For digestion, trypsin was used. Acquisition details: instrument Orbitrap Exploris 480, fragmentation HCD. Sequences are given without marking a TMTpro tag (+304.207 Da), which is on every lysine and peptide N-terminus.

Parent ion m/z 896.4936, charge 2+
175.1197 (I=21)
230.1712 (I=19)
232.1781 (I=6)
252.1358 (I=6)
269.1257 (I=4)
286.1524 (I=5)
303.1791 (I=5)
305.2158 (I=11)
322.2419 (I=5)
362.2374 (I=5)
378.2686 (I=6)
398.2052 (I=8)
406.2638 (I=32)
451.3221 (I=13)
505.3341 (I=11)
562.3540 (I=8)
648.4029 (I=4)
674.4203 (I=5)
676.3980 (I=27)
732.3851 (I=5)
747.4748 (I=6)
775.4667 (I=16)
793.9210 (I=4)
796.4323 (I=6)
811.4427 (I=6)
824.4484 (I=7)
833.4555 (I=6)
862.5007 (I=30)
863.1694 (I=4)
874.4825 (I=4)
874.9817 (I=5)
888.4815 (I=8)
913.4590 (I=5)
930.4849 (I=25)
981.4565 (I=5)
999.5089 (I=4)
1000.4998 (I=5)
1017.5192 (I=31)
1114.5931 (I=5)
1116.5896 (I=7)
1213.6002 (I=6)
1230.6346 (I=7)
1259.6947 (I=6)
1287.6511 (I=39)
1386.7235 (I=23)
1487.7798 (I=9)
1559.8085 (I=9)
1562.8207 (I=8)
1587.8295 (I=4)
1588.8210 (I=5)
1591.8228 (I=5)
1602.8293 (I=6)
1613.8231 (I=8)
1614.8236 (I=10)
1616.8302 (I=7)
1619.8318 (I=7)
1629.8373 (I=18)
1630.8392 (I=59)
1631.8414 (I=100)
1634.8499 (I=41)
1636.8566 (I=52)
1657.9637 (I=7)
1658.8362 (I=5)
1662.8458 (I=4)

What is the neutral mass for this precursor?
Mass (neutral) 1790.973 Da, computed as (m/z − 1.00728) × 2.

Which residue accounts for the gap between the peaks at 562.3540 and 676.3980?
It works out to 114.0440, which fits asparagine (N) (residue mass 114.0429).

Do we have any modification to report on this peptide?
No, there is none to report.

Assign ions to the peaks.
1287.6511 = y12; 406.2638 = b1; 1017.5192 = y9; 862.5007 = b6; 676.3980 = b4; 930.4849 = y8; 1386.7235 = y13; 175.1197 = y1; 775.4667 = b5; 305.2158 = cleaved tag; 505.3341 = b2; 562.3540 = b3; 398.2052 = internal NVSP; 1116.5896 = y10; 1230.6346 = y11; 378.2686 = a1; 1213.6002 = y11-NH3; 1259.6947 = b10; 747.4748 = a5; 732.3851 = y6; 913.4590 = y8-NH3; 303.1791 = y2; 1000.4998 = y9-NH3; 286.1524 = y2-NH3; 648.4029 = a4; 999.5089 = y9-H2O

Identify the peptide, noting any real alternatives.
TVGNVSPTAQMVQR (prob. 0.99)

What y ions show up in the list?
y1, y2, y6, y8, y9, y10, y11, y12 and y13.